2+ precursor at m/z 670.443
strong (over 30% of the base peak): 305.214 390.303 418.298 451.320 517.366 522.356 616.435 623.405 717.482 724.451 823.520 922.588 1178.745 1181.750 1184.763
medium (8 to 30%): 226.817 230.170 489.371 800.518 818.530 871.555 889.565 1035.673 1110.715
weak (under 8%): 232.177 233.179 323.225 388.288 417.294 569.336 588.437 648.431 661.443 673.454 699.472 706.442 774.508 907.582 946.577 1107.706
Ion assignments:
451.320 y1
522.356 y2
623.405 y3
724.451 y4
823.520 y5
922.588 y6
418.298 b1
517.366 b2
616.435 b3
717.482 b4
818.530 b5
889.565 b6
706.442 y4-H2O
699.472 b4-H2O
800.518 b5-H2O
871.555 b6-H2O
390.303 a1
489.371 a2
588.437 a3
661.443 precursor-H2O^2
305.214 whole tag
Likeliest peptide: [+304.2071]-LVVTTAK[+304.2071], 99%
Bonds covered: 6 of 6
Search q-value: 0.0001
Protein match: Pyruvate kinase (pykA, Q6MLB5)
Taxon: Bdellovibrio bacteriovorus
Precursor neutral mass: 1338.871 Da
Residues the ladder does not order: none

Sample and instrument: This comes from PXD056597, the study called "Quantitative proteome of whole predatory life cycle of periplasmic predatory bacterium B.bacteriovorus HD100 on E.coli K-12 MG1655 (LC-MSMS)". Sample source (organism): Bdellovibrio bacteriovorus HD100. Experimental condition: strain: HD100 and K-12 MG1655; material: cell pellet; genotype: wild type; medium: Ca/HEPES buffer. Proteins were cut into peptides with trypsin. Acquisition was done on Orbitrap Fusion Lumos.